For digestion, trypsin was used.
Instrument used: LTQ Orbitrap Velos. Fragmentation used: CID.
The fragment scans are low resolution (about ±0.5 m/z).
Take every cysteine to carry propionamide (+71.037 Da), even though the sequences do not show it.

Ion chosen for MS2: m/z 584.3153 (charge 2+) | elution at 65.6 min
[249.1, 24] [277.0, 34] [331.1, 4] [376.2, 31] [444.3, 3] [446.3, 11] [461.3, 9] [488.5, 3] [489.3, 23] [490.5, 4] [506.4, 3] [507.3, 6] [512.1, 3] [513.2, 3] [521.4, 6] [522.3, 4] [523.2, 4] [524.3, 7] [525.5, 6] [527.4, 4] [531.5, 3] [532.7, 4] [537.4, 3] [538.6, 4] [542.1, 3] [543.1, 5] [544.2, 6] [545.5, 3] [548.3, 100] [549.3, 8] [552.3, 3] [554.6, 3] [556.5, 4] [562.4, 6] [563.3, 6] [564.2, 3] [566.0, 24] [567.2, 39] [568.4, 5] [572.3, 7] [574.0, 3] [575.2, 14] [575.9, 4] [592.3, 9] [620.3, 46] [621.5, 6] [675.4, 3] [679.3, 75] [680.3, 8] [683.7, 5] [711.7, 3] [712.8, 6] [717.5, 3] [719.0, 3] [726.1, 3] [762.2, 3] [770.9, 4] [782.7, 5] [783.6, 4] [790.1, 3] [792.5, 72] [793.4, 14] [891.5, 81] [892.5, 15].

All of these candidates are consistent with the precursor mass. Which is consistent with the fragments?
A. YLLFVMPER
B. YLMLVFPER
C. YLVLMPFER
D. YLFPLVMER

Candidate C.

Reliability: 0.99
Assigned peaks: 249.1: a2; 277.0: b2; 376.2: b3; 446.3: y7²⁺; 461.3: a4; 489.3: b4; 548.3: y4; 549.3: y4 M+1; 575.2: precursor-H2O²⁺; 592.3: a5; 620.3: b5; 679.3: y5; 680.3: y5 M+1; 717.5: b6; 792.5: y6; 793.4: y6 M+1; 891.5: y7; 892.5: y7 M+1